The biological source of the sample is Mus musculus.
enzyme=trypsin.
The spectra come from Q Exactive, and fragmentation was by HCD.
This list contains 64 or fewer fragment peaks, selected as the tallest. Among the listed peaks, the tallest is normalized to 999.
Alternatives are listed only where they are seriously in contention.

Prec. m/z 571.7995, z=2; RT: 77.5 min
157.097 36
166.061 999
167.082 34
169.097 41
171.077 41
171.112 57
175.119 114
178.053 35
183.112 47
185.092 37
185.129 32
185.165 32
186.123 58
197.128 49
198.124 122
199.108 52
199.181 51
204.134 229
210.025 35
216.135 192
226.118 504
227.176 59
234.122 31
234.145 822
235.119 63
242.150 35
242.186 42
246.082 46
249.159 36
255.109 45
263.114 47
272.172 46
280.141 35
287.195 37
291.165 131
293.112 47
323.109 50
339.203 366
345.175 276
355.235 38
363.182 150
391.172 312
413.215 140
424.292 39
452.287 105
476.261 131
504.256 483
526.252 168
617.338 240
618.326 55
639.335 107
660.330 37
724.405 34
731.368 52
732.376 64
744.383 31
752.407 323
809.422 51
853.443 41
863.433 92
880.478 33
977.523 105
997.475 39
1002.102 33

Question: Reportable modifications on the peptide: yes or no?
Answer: Yes, modified as follows: formylation on the N-terminus.

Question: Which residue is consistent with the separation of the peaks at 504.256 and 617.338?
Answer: Difference 113.082, in line with leucine or isoleucine (L/I) (residue mass 113.084).

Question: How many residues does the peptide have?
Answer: It contains 9 residues.

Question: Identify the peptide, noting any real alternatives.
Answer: [Formyl]-HPQLLYESK
Confidence: high

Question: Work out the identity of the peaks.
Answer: 166.061 (b(1)), 234.145 (y(2)), 226.118 (int. PQ), 504.256 (b(4)), 339.203 (int. PQL), 391.172 (b(3)), 345.175 (y(3)-18), 617.338 (b(5)), 216.135 (y(2)-18), 526.252 (y(4)), 363.182 (y(3)), 476.261 (a(4)), 198.124 (int. PQ-28), 639.335 (y(5)), 977.523 (y(8)), 452.287 (int. PQLL), 235.119 (a(2)), 227.176 (int. LL), 199.181 (int. LL-28), 293.112 (int. YE), 263.114 (b(2)), 355.235 (int. QLL), 242.150 (int. QL), 880.478 (y(7))